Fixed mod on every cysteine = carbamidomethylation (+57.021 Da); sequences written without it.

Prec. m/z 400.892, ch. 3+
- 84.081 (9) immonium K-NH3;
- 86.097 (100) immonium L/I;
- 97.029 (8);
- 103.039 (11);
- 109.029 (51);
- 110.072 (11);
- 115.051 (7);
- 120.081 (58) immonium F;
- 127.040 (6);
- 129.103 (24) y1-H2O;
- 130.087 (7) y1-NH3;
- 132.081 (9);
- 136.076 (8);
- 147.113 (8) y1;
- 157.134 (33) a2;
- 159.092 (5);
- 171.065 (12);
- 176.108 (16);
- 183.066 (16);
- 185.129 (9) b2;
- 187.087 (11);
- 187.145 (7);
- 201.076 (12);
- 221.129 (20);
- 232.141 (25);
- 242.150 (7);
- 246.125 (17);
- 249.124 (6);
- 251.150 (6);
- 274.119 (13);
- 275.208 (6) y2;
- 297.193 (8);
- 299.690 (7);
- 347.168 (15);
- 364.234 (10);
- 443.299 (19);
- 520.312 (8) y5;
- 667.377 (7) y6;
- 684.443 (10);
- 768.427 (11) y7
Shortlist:
* ALFTTFSGTKK (99%)
Modified residues: none
Share of listed intensity explained: 44%
Stretches of unproven order: A1-L2, F3-T4, S7-T9

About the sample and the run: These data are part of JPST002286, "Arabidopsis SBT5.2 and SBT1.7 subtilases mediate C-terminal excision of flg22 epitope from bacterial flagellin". The proteins had been digested by trypsin. Acquisition details: instrument Q Exactive, fragmentation HCD.